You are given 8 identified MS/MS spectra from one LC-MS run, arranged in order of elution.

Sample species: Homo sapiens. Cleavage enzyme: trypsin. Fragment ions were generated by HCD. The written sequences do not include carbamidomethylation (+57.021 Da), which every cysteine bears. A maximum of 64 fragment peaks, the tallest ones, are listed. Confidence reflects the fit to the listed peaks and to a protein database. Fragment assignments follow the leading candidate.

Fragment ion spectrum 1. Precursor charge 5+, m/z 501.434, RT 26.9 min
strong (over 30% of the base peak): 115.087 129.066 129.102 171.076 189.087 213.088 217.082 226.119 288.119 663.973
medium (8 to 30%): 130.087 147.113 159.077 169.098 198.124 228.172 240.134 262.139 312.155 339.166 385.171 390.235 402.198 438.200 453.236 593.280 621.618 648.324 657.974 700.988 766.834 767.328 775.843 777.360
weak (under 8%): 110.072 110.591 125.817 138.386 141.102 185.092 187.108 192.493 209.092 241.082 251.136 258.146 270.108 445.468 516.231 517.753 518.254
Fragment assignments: 147.113 -> y1 +K; 262.139 -> y2 +D; 390.235 -> y3 +K; 648.324 -> y5 +EE; 777.360 -> y6 +E; 453.236 -> y7++ +K; 517.753 -> y8++ +E; 775.843 -> y12++; 593.280 -> y14+++ +VK; 663.973 -> y16+++ +PD; 217.082 -> b2 +TD; 288.119 -> b3 +A; 385.171 -> b4 +P; 129.102 -> y1-H2O; 130.087 -> y1-NH3; 187.108 -> y3-NH3++; 251.136 -> y4-H2O++; 766.834 -> y12-H2O++; 767.328 -> y12-NH3++; 270.108 -> b3-H2O; 189.087 -> a2; 141.102 -> int AP-CO; 169.098 -> int AP; 185.092 -> int PD-CO; 198.124 -> int PQ-CO; 213.088 -> int PD; 226.119 -> int PQ; 228.172 -> int VK; 240.134 -> int KE-H2O; 258.146 -> int KE; 312.155 -> int PDV; 438.200 -> int PQPD; 516.231 -> int KEEE; 518.254 -> y8++ isotope
Top candidate: TDAPQPDVKEEEEEKEEEKDK picked at isotope +1 90%
Intensity explained: 76%

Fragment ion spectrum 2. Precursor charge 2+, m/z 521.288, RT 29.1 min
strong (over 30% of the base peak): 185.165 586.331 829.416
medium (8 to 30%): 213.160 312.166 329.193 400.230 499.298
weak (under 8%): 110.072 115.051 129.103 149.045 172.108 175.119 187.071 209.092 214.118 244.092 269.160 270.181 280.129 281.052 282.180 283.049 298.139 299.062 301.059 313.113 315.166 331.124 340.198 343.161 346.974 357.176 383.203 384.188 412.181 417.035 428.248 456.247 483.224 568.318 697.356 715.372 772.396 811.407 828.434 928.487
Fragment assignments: 175.119 -> y1 +R; 329.193 -> y3 +PG; 400.230 -> y4 +A; 499.298 -> y5 +V; 586.331 -> y6 +S; 715.372 -> y7 +Q[Deamidated]; 772.396 -> y8 +G; 829.416 -> y9 +G; 928.487 -> y10 +V; 213.160 -> b2 +IV; 270.181 -> b3 +G; 456.247 -> b5 +GQ[Deamidated]; 312.166 -> y3-NH3; 383.203 -> y4-NH3; 568.318 -> y6-H2O; 697.356 -> y7-H2O; 811.407 -> y9-H2O; 185.165 -> a2; 428.248 -> a5; 115.051 -> int GG; 187.071 -> int GQ[Deamidated]; 214.118 -> int VGG; 244.092 -> int GGQ[Deamidated]; 331.124 -> int GGQ[Deamidated]S; 343.161 -> int VGGQ[Deamidated]
Top candidate: IVGGQ[Deamidated]SVAPGR 99%
Intensity explained: 89%

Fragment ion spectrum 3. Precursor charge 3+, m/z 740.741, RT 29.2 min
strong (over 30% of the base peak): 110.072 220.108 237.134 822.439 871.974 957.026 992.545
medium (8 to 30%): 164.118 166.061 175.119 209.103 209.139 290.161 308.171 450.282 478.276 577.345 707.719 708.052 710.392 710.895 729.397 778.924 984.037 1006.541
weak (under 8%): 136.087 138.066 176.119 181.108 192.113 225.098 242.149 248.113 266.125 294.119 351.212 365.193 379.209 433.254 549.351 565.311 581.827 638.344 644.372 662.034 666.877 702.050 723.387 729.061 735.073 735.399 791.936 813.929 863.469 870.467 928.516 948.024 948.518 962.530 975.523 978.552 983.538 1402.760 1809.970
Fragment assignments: 175.119 -> y1 +R; 644.372 -> y6; 1006.541 -> y9 +PHQ; 581.827 -> y10++ +R; 666.877 -> y12++ +AV; 710.392 -> y13++ +S; 778.924 -> y14++ +H; 822.439 -> y15++ +S; 871.974 -> y16++ +V; 928.516 -> y17++ +L; 957.026 -> y18++ +G; 992.545 -> y19++ +A; 662.034 -> y19+++; 707.719 -> y20+++ +H; 237.134 -> b2 +VH; 308.171 -> b3 +A; 365.193 -> b4 +G; 478.276 -> b5 +L; 577.345 -> b6 +V; 1402.760 -> y13-NH3; 813.929 -> y15-NH3++; 948.024 -> y18-H2O++; 948.518 -> y18-NH3++; 983.538 -> y19-H2O++; 984.037 -> y19-NH3++; 290.161 -> b3-H2O; 209.139 -> a2; 450.282 -> a5; 549.351 -> a6; 181.108 -> int HA-CO; 209.103 -> int HA; 225.098 -> int SH; 242.149 -> int AGL; 266.125 -> int HQ; 379.209 -> int HAGL; 110.072 -> imm H; 708.052 -> y20+++ isotope; 710.895 -> y13++ isotope
Top candidate: VHAGLVSHSAVRPHQGALVER 99%
Intensity explained: 80%

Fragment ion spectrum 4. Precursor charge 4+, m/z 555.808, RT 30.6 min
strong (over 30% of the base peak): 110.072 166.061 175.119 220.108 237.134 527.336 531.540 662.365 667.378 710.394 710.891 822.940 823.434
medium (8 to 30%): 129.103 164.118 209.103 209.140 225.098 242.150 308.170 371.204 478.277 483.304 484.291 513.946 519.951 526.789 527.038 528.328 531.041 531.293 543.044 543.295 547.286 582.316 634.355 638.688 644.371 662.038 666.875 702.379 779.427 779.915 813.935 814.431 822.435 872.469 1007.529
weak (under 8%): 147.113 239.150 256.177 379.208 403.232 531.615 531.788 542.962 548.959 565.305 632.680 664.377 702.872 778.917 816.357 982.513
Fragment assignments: 175.119 -> y1 +R; 403.232 -> y3 +VE; 644.371 -> y6 +GAL; 666.875 -> y12++; 710.394 -> y13++ +S; 778.917 -> y14++ +H; 822.435 -> y15++ +S; 662.038 -> y19+++; 531.041 -> y20++++ +H; 237.134 -> b2 +VH; 308.170 -> b3 +A; 478.277 -> b5 +GL; 664.377 -> b7 +VS; 813.935 -> y15-NH3++; 779.915 -> b15-H2O++; 209.140 -> a2; 242.150 -> int AGL; 379.208 -> int HAGL; 110.072 -> imm H; 531.293 -> y20++++ isotope; 531.540 -> y20++++ 2nd isotope; 531.788 -> y20++++ 3rd isotope; 814.431 -> y15-NH3++ isotope; 822.940 -> y15++ isotope; 823.434 -> y15++ 2nd isotope
Top candidate: VHAGLVSHSAVRPHQGALVER 99%
Intensity explained: 47%

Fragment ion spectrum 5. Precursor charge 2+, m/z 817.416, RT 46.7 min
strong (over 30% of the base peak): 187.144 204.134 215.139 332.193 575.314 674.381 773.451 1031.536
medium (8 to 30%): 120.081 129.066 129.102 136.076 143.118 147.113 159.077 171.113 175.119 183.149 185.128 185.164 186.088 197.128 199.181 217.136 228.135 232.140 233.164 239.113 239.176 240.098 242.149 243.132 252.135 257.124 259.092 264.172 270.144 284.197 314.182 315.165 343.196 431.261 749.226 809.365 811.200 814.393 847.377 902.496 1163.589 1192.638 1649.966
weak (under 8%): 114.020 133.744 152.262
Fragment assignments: 147.113 -> y1 +K; 204.134 -> y2 +G; 332.193 -> y3 +Q; 431.261 -> y4 +V; 575.314 -> y6 +GS; 674.381 -> y7 +V; 773.451 -> y8 +V; 902.496 -> y9 +E; 1031.536 -> y10 +E; 215.139 -> b2 +TL; 343.196 -> b3 +Q; 129.102 -> y1-H2O; 314.182 -> y3-H2O; 315.165 -> y3-NH3; 197.128 -> b2-H2O; 187.144 -> a2; 186.088 -> int QG; 228.135 -> int VQ; 242.149 -> int LQ; 257.124 -> int QQ; 259.092 -> int EE
Top candidate: TLQQMEEVVGSVQGK picked at isotope +1 90%
Intensity explained: 61%

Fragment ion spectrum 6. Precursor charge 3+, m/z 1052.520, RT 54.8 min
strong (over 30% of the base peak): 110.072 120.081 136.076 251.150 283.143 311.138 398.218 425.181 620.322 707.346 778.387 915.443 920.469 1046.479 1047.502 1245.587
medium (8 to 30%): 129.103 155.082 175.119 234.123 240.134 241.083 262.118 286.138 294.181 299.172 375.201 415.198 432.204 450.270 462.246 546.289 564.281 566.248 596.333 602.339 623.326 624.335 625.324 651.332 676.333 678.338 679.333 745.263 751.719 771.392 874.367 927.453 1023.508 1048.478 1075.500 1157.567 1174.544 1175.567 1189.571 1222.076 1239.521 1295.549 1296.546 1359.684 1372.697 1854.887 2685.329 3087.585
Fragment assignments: 175.119 -> y1 +R; 462.246 -> y4 +GVM; 620.322 -> y6 +GT; 707.346 -> y7 +S; 778.387 -> y8 +A; 915.443 -> y9 +H; 1046.479 -> y10 +M; 1174.544 -> y11 +Q; 1245.587 -> y12 +A; 927.453 -> y17++; 311.138 -> b2 +YF; 425.181 -> b3 +N; 1075.500 -> b10; 651.332 -> b12++ +IL; 1372.697 -> b13 +A; 1157.567 -> y22-NH3++; 678.338 -> b13-NH3++; 283.143 -> a2; 1047.502 -> a10; 234.123 -> int FN-CO; 251.150 -> int HI; 262.118 -> int FN; 299.172 -> int NLA; 375.201 -> int FNL; 110.072 -> imm H; 120.081 -> imm F; 136.076 -> imm Y
Top candidate: YFNLASQGGHILAFYNLAQMHASGTGVMR picked at isotope +1 90%
Intensity explained: 66%

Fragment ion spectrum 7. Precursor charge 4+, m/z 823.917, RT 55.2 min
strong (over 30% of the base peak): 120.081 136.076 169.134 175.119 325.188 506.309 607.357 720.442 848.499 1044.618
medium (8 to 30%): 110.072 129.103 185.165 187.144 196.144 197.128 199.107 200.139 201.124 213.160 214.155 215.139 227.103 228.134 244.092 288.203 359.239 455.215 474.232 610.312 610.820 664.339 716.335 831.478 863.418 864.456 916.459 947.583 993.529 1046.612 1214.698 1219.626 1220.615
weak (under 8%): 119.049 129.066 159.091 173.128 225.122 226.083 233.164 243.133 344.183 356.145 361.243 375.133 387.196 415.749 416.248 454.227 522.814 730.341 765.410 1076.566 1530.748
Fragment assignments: 175.119 -> y1 +R; 288.203 -> y2 +L; 359.239 -> y3 +A; 506.309 -> y4 +F; 607.357 -> y5 +T; 720.442 -> y6 +L; 848.499 -> y7 +Q; 1044.618 -> y9 +PV; 522.814 -> y9++; 201.124 -> b2 +LS; 716.335 -> b13++; 831.478 -> y7-NH3; 415.749 -> y7-H2O++; 173.128 -> a2; 169.134 -> int PV-CO; 187.144 -> int TI-CO; 197.128 -> int PV; 199.107 -> int EP-CO; 200.139 -> int VQ-CO; 215.139 -> int TI; 225.122 -> int IE-H2O; 226.083 -> int NE-H2O; 227.103 -> int EP; 228.134 -> int VQ; 243.133 -> int IE; 244.092 -> int NE; 325.188 -> int PVQ; 344.183 -> int TIE; 375.133 -> int EMN; 454.227 -> int EPVQ; 120.081 -> imm F; 416.248 -> y7-H2O++ isotope
Top candidate: LSQTSNVDKEEEAVTIEMNEPVQLTFALR picked at isotope +1 90%
Intensity explained: 63%

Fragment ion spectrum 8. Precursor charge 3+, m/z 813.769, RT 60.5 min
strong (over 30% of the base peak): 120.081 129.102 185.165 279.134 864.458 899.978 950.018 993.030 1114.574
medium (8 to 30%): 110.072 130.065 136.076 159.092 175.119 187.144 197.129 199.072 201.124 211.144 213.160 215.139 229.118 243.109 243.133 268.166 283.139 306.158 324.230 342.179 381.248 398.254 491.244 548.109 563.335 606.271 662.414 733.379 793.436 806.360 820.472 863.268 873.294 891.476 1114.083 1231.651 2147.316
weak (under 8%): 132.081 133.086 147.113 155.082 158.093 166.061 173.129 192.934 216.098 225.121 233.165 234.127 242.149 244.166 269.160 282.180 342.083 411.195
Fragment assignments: 175.119 -> y1 +R; 563.335 -> y5; 820.472 -> y8 +ASV; 1231.651 -> y11 +PWQ; 864.458 -> y15++; 899.978 -> y16++ +A; 993.030 -> y18++ +SV; 1114.083 -> y21++ +GGQ; 213.160 -> b2 +IV; 158.093 -> y1-NH3; 891.476 -> y16-NH3++; 185.165 -> a2; 155.082 -> int PG; 216.098 -> int QS; 242.149 -> int ALG; 243.109 -> int GGQ; 268.166 -> int VAP; 342.179 -> int VGGQ; 120.081 -> imm F; 159.092 -> imm W; 1114.574 -> y21++ isotope
Top candidate: IVGGQSVAPGRWPWQASVALGFR 90%
Intensity explained: 53%